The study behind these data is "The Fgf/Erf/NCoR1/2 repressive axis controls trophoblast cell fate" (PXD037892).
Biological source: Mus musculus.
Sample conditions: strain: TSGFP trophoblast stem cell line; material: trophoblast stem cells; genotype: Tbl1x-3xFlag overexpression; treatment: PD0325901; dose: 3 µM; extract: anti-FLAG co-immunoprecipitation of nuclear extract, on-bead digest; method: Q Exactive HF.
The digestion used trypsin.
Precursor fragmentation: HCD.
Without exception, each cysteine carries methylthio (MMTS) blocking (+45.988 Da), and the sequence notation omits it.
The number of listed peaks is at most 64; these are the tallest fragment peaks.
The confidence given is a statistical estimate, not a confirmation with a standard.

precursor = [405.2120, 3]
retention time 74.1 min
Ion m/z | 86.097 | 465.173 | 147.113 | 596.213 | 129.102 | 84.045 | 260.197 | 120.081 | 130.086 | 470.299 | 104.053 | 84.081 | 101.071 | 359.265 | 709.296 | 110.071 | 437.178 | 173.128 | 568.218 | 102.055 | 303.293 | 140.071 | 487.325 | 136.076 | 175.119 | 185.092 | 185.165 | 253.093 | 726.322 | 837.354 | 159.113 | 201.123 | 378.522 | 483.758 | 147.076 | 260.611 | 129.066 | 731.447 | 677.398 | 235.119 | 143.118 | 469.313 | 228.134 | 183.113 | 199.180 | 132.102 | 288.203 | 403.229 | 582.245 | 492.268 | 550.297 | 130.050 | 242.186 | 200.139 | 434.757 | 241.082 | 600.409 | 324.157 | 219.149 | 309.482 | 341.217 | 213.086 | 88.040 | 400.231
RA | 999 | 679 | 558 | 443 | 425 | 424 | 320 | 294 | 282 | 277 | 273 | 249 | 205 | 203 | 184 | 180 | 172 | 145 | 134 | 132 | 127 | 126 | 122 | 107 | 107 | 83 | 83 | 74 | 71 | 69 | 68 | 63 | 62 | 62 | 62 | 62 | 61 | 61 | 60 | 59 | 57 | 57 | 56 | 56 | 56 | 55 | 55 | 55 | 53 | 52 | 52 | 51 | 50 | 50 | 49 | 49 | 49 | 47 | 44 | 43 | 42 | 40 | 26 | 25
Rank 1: ETDHMLQVLK 0.99
Modifications: none
Monoisotopic mass: 1212.6173 Da
Intensity explained: 72%
Stretches of unproven order: E1-T2
What each peak is:
ion	m/z
imm E-H2O	84.045
imm K-NH3	84.081
imm L/I	86.097
imm D	88.040
imm Q	101.071
a1	102.055
imm M	104.053
imm H	110.071
y1-H2O	129.102
y1-NH3	130.086
y1	147.113
internal QV-CO	200.139
b2-H2O	213.086
internal QV	228.134
y2-H2O	242.186
internal DH	253.093
y2	260.197
internal LQV	341.217
y3	359.265
y7^2+	434.757
b4-H2O	465.173
y4-H2O	469.313
y4-NH3	470.299
y8-NH3^2+	483.758
y4	487.325
y8^2+	492.268
b5-H2O	596.213
y5	600.409
b6-H2O	709.296
y6	731.447
b7-H2O	837.354